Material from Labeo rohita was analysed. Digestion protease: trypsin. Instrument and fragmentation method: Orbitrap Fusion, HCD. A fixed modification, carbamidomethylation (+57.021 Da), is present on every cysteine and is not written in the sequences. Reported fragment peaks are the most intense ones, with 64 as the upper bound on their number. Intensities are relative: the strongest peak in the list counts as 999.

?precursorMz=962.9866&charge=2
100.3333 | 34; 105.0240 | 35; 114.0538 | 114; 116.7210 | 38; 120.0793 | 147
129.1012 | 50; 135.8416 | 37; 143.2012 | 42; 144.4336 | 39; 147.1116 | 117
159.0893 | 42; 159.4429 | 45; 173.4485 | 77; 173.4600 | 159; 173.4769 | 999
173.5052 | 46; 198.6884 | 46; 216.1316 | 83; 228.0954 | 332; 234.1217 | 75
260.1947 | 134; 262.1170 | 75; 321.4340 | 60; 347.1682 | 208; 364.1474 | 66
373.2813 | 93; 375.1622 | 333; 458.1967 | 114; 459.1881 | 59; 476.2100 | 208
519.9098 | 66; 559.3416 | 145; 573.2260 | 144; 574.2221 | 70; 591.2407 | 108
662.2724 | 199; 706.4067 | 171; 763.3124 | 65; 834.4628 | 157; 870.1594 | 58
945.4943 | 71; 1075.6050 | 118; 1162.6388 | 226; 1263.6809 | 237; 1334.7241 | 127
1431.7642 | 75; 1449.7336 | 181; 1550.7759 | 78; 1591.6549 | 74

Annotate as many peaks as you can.
- b1, 114.0538
- imm. F, 120.0793
- y1-H2O, 129.1012
- y1, 147.1116
- b2, 228.0954
- int(NF-CO), 234.1217
- y2, 260.1947
- int(NF), 262.1170
- a3, 347.1682
- int(FTD), 364.1474
- y3, 373.2813
- b3, 375.1622
- b4-H2O, 458.1967
- b4-NH3, 459.1881
- b4, 476.2100
- y5, 559.3416
- b5-H2O, 573.2260
- b5, 591.2407
- b6, 662.2724
- y6, 706.4067
- b7, 763.3124
- y7, 834.4628
- y8-NH3, 945.4943
- y9, 1075.6050
- y10, 1162.6388
- y11, 1263.6809
- y12, 1334.7241
- y13, 1449.7336
- y14, 1550.7759

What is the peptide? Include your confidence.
{"[+42.0106]-ANFTDATSLQQFGELLK": 0.99}

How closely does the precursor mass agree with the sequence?
That is an error of +0.4 ppm, since the calculated m/z is 962.9862.